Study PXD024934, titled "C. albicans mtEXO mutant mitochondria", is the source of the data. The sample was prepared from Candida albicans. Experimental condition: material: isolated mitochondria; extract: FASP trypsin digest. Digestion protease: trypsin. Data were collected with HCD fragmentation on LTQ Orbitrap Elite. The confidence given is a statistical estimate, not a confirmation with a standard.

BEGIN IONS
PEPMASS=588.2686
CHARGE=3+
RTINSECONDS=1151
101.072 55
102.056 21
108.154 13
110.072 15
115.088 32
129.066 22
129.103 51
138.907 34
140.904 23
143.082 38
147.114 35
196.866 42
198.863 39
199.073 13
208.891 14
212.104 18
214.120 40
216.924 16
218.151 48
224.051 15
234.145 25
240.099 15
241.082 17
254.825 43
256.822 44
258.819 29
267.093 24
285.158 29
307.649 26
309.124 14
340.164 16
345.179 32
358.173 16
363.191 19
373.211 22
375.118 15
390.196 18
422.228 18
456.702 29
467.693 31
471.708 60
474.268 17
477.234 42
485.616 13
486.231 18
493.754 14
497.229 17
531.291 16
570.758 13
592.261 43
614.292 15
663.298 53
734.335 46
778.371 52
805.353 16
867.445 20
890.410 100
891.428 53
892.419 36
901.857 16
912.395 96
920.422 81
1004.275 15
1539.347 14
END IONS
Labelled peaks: 101.072 [a1], 102.056 [immonium E], 129.103 [y1-H2O], 147.114 [y1], 212.104 [b2-H2O], 214.120 [AAA internal], 218.151 [y2], 340.164 [b3-H2O], 358.173 [b3], 375.118 [DSGD internal], 390.196 [y4], 477.234 [y5], 486.231 [b4], 592.261 [y6], 614.292 [b5], 663.298 [y7], 734.335 [y8]
Likeliest peptide: QTQQQQESAAADSGDAK, very strong
Modifications: none
Monoisotopic mass: 1761.7765 Da
Share of listed intensity explained: 29%
Bonds covered: 10 of 16
Observed mass: 1761.784 Da
Order not shown by the fragments: Q1-Q3, Q6-A9, G14-D15